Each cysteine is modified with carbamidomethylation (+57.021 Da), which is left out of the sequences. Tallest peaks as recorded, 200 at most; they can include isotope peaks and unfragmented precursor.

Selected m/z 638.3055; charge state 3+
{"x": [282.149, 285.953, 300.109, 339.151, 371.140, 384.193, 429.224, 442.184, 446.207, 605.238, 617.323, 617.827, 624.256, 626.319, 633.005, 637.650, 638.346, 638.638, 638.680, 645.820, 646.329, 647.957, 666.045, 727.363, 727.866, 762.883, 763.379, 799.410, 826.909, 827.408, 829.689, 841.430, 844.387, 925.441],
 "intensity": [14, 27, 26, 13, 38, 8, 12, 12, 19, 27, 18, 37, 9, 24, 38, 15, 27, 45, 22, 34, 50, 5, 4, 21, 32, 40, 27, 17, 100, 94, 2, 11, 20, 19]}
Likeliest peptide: EMGAAYGFDLSRPAANSR
Confidence: 90%
Mods: none
Molecular formula: C81H125N25O27S
Theoretical neutral mass: 1911.8897 Da
Precursor error: +2.6 ppm
Share of listed intensity explained: 46%
Bond coverage: 4 of 17
Identified fragments: 371.14 = b4-H2O | 429.22 = y4-H2O | 605.24 = b6-H2O | 617.32 = y11^2 | 727.36 = y13^2 | 727.87 = y13^2 13C | 762.88 = y14^2 | 763.38 = y14^2 13C | 826.91 = y16^2 | 827.41 = y16^2 13C | 841.43 = y8-NH3

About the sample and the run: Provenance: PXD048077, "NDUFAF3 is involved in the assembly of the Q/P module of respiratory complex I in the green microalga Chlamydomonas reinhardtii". Sampled organism(s): Chlamydomonas reinhardtii. Recorded for this sample: material: purified mitochondria; extract: immunoprecipitation eluate. The sample was digested using trypsin. Spectra from Q Exactive.